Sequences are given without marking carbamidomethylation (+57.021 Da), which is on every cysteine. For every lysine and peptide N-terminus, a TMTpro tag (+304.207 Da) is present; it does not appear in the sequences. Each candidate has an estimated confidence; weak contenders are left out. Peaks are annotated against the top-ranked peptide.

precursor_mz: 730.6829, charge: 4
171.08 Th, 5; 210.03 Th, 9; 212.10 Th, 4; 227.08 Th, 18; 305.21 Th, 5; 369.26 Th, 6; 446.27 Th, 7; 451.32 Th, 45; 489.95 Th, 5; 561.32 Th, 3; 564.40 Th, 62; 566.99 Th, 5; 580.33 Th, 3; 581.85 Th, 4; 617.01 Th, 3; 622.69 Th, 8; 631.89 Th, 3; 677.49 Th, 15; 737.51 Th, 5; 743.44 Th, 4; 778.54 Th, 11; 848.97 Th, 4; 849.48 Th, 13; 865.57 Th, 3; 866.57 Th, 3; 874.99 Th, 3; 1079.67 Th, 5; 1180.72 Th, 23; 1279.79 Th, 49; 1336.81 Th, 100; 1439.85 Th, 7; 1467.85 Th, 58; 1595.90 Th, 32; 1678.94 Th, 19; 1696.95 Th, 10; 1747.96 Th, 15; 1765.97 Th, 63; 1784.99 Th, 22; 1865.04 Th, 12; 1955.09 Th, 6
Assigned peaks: 305.21: whole tag, 369.26: b1 2+, 451.32: y1, 564.40: y2, 581.85: b6-H2O 2+, 677.49: y3, 737.51: b1, 778.54: y4, 848.97: b11 2+, 865.57: y5, 866.57: y5 M+1, 1079.67: b5, 1180.72: b6, 1279.79: b7, 1336.81: b8, 1439.85: a9, 1467.85: b9, 1595.90: b10, 1678.94: b11-H2O, 1696.95: b11, 1765.97: b12-H2O, 1865.04: b13-H2O
Proposed peptide: KPTGSTVGMQTSVATSTLLK, probability 99%
Modifications: only the fixed ones
Elemental formula: C109[13C]21H226N26[15N]6O39S
Precursor mass error: +3.2 ppm
From protein: Diphosphomevalonate decarboxylase (Mvd, Q62967)
Position in protein: 208-227
Species: Rattus norvegicus
Measured neutral mass: 2918.702 Da
Order not shown by the fragments: P2-S5, S12-T15

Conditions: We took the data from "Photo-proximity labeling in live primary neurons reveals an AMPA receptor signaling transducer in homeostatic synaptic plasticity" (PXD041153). Sample: Rattus norvegicus. Sample conditions: material: primary neurons. Protease for the digest: trypsin. The spectra were recorded on Orbitrap Exploris 480. Charge deconvolution was applied to those fragments whose charge was readable.